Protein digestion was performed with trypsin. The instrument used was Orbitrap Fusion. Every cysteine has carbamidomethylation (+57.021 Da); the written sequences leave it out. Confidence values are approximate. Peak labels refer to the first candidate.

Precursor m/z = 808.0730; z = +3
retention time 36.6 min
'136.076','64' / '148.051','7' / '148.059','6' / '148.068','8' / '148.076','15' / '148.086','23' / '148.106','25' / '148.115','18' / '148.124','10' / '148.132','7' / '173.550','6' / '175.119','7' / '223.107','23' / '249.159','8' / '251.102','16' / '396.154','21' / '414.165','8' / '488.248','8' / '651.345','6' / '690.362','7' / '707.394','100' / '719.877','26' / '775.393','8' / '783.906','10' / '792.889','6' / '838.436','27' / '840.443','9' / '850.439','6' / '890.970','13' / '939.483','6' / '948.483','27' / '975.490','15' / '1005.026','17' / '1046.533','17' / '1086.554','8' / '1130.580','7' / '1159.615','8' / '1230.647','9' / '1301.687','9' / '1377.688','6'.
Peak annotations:
  136.076 imm Y
  175.119 y1
  223.107 a2
  251.102 b2
  396.154 b3-H2O
  414.165 b3
  488.248 y8++
  651.345 y12++
  690.362 y6-NH3
  707.394 y6
  719.877 y13++
  775.393 y14-NH3++
  783.906 y14++
  792.889 b14++
  838.436 y7
  840.443 y15++
  890.970 y16++
  939.483 y17-H2O++
  948.483 y17++
  975.490 y8
  1005.026 y18++
  1046.533 y9
  1086.554 y19++
  1159.615 y10
  1230.647 y11
  1301.687 y12
Candidate: YSYLDTLQHAALAHMPAHNIR 99%
Calculated mass: 2421.2012 Da | Mass error: -1.7 ppm | Explained intensity: 75% | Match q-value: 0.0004 | Order taken from the database: Y1-S2, P16-I20